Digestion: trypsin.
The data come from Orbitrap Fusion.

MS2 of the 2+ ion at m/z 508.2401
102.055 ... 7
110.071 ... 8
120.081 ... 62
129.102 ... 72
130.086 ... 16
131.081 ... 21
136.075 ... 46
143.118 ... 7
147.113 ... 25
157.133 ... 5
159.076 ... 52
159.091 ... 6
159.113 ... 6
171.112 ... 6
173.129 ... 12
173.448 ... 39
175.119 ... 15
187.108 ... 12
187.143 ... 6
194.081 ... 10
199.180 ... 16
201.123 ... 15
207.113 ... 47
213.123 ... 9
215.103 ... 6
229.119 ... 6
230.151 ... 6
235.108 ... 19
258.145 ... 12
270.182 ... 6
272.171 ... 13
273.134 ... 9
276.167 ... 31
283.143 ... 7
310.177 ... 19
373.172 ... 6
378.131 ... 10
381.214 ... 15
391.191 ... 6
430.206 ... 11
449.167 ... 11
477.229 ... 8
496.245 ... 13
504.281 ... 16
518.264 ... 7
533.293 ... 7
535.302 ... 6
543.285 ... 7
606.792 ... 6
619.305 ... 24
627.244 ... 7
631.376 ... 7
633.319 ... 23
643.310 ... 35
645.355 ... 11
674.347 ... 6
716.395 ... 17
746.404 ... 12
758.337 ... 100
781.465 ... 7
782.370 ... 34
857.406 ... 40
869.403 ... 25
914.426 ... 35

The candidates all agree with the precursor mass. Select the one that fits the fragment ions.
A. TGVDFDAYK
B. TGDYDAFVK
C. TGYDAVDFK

Candidate A: TGVDFDAYK. Counting the matched b and y ions gives 11 for A, 4 for B and 4 for C.

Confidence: 99%
Matched peaks:
147.113 y1 +K
310.177 y2 +Y
381.214 y3 +A
496.245 y4 +D
643.310 y5 +F
758.337 y6 +D
857.406 y7 +V
914.426 y8 +G
159.076 b2 +TG
258.145 b3 +V
373.172 b4 +D
129.102 y1-H2O
130.086 y1-NH3
131.081 a2
230.151 a3
187.108 internal VD-CO
207.113 internal AY-CO
215.103 internal VD
235.108 internal AY
378.131 internal DFD
449.167 internal DFDA
120.081 immonium F
136.075 immonium Y